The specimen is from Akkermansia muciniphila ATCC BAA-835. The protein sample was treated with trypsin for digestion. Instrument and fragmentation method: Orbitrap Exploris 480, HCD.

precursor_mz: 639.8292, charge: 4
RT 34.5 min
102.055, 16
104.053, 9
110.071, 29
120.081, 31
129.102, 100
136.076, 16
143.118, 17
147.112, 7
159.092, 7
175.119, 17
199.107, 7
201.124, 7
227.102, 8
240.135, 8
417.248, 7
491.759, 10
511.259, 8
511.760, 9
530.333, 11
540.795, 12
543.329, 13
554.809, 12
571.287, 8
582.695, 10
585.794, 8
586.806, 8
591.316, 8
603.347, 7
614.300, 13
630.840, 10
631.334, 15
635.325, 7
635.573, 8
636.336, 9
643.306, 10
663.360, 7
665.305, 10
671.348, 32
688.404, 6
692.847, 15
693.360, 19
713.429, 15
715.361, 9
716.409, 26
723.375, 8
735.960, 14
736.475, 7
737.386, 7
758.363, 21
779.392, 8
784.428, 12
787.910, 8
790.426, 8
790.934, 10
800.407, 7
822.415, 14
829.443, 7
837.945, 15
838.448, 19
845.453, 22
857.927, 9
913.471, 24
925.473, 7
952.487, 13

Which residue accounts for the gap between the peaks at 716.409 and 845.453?
That is a gap of 129.044, so it matches glutamate (E) (residue mass 129.043).

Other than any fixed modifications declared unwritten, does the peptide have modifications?
Nope.

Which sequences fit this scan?
RLTNADLEKMVDTSHEWIIER, 99%

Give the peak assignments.
y1 = 175.119; y3 = 417.248; y4 = 530.333; y5 = 716.409; y6 = 845.453; y7^2 = 491.759; y9^2 = 585.794; y10^2 = 643.306; y11^2 = 692.847; y12^2 = 758.363; y13^2 = 822.415; b6 = 671.348; b7 = 784.428; b8 = 913.471; b10^2 = 586.806; b11^2 = 636.336; b14^2 = 787.910; b15^3 = 571.287; b16^3 = 614.300; b14-NH3^2 = 779.392; parent-H2O^4 = 635.325; parent-NH3^4 = 635.573; imm(E) = 102.055; imm(M) = 104.053; imm(H) = 110.071; imm(W) = 159.092

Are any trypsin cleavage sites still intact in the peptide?
2 missed: after R1 and K9.

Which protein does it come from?
Beta-ketoacyl-[acyl-carrier-protein] synthase III (fabH, B2UPJ0), residues 27 to 47.

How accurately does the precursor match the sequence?
Using the theoretical m/z of 639.8273, one obtains an error of +2.9 ppm.